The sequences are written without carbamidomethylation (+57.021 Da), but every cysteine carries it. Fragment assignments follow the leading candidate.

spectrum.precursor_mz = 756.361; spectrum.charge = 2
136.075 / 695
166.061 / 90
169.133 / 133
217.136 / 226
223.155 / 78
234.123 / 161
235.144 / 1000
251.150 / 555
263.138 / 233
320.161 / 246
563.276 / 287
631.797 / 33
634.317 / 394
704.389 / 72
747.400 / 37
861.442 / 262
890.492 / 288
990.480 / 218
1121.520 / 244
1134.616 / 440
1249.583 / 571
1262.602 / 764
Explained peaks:
563.28	y6
634.32	y7 +A
747.40	y8 +L
861.44	y9 +N
990.48	y10 +E
1121.52	y11 +M
1249.58	y13 +GA
263.14	b2 +YV
320.16	b3 +G
235.14	a2
136.08	Y immonium
First choice: YVGAMENLAGSSNAK (confidence 0.99)
Modified residues: none | Formula: C63H102N18O23S | Calculated monoisotopic mass: 1510.7086 Da | Bond coverage: 8 of 14 | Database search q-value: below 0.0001 | Species: Pseudomonas putida | Neutral mass: 1510.707 Da | Order taken from the database: Y1-V2, G10-K15

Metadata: The biological material was derived from Pseudomonas putida KT2440. Proteins were subjected to digestion with trypsin. The mass spectrometer used for acquisition was LTQ Orbitrap XL.